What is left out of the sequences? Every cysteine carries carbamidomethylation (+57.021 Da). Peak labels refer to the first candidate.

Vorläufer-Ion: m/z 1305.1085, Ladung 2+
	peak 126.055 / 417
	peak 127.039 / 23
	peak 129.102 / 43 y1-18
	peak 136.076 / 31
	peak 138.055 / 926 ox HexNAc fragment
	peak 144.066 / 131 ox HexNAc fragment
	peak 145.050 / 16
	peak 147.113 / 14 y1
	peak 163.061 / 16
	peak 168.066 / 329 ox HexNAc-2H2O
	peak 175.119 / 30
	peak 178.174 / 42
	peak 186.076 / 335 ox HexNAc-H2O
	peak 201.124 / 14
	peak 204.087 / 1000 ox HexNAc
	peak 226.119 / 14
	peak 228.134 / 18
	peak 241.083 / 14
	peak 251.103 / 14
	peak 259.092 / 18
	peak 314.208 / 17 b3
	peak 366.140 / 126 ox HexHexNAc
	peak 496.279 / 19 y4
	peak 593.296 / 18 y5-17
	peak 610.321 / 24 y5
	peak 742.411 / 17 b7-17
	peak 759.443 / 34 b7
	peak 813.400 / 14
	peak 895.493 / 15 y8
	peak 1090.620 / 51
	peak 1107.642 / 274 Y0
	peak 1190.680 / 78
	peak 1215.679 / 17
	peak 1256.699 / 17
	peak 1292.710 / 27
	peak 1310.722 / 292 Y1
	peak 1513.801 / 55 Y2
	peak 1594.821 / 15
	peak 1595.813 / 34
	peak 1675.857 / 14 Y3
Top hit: VLTLAN[+1501.5553]FTTK, probability 0.90
Elemental formula: C109H181N17O55; Theoretical neutral mass: 2608.1889 Da; Mass error: +5.2 ppm; Explained intensity: 80%; Cleavages seen: 6 of 9; Protein: Thy-1 membrane glycoprotein (Thy1, P01831); Position in protein: 89-98; Protein's organism: Mus musculus

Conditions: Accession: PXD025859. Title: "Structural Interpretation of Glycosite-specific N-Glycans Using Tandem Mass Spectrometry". Sample conditions: organism: Mus musculus; material: brain; treatment: sialidase. The sample was digested using trypsin. Acquired on Orbitrap Fusion Lumos with HCD.